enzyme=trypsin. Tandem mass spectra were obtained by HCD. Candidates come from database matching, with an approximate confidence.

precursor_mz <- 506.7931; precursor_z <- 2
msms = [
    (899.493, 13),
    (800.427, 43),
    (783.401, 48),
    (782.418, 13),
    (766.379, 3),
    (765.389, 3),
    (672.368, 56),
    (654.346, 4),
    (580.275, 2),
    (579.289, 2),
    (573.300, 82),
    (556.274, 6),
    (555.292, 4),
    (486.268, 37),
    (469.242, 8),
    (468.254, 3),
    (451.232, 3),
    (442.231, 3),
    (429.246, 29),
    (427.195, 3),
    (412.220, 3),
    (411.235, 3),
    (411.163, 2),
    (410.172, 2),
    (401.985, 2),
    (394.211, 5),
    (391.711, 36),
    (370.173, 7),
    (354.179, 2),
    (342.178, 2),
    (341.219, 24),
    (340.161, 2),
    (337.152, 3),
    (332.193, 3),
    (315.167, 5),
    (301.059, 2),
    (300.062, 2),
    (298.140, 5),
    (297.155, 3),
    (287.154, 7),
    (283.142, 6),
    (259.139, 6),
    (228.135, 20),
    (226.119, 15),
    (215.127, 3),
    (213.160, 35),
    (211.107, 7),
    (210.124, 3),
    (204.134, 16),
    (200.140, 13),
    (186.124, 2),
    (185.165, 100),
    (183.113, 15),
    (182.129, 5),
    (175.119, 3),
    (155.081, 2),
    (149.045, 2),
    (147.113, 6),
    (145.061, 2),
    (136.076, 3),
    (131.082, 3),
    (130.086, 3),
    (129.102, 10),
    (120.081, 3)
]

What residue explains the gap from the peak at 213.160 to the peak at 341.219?
For a gap of 128.059, the match is glutamine (Q), with residue mass 128.059.

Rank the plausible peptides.
IVQVSGPQGK
Match probability: 99%
Next best: n/a

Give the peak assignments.
129.102 → y(1)-H2O
130.086 → y(1)-NH3
145.061 → SG internal
147.113 → y(1)
155.081 → GP internal
185.165 → a(2)
186.124 → y(2)-H2O
200.140 → VQ-CO internal
204.134 → y(2)
213.160 → b(2)
226.119 → PQ internal
228.135 → VQ internal
283.142 → GPQ internal
287.154 → y(6) 2+
315.167 → y(3)-NH3
332.193 → y(3)
340.161 → GPQG internal
341.219 → b(3)
370.173 → SGPQ internal
391.711 → y(8)-H2O 2+
411.235 → y(4)-H2O
412.220 → y(4)-NH3
429.246 → y(4)
469.242 → y(5)-NH3
486.268 → y(5)
555.292 → y(6)-H2O
556.274 → y(6)-NH3
573.300 → y(6)
672.368 → y(7)
782.418 → y(8)-H2O
783.401 → y(8)-NH3
800.427 → y(8)
899.493 → y(9)

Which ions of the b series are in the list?
b2 and b3.